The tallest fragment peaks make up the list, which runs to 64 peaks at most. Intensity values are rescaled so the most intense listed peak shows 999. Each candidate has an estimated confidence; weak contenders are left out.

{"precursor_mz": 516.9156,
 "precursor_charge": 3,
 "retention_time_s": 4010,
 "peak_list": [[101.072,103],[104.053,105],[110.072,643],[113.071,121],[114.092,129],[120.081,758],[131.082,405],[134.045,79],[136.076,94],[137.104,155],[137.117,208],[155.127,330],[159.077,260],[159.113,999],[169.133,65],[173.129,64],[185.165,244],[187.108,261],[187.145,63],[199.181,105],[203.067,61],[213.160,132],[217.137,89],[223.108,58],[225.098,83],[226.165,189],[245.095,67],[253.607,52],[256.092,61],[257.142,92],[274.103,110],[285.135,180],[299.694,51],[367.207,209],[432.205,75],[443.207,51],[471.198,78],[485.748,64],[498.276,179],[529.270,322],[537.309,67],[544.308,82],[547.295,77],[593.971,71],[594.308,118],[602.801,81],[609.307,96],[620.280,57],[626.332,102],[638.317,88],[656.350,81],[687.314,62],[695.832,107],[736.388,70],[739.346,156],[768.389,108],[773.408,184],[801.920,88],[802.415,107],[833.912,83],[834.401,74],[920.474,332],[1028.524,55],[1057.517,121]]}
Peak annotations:
y1 +K(+8)	155.127
y2 +A	226.165
y5 +SGQ	498.276
y6 +Q	626.332
y7 +F	773.408
y8 +F	920.474
y9 +H	1057.517
y9^2	529.270
y10^2 +F	602.801
y11^2 +A	638.317
y12^2 +D	695.832
y13^2 +S	739.346
b2 +AS	159.077
b3 +D	274.103
y1-H2O	137.117
y6-NH3	609.307
y12-NH3^2	687.314
b3-H2O	256.092
a2	131.082
internal SD	203.067
internal FH-CO	257.142
internal FH	285.135
internal FHF	432.205
internal DAFH	471.198
immonium Q	101.072
immonium H	110.072
immonium F	120.081
Call: ASDAFHFFQSGQAK(+8)
Certainty: 0.99
Modified residues: a heavy SILAC label on K14 | Calculated monoisotopic mass: 1547.7248 Da | Error: +0.1 ppm | Intensity explained: 55% | Bond coverage: 11 of 13 | Source protein: Clustered mitochondria protein homolog (CLUH, O75153) | Organism: Homo sapiens | Observed mass: 1547.725 Da | Residues whose order the peaks leave open: S10-Q12

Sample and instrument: The sample under study is from Homo sapiens. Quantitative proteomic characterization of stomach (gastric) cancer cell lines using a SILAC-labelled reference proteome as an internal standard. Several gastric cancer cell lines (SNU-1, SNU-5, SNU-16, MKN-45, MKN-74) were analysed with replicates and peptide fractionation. Conditions of this sample: strain: SNU-1; material: cells; health: stomach cancer; fraction: fraction 7. The protease here was trypsin. Acquisition details: instrument Q Exactive, fragmentation HCD.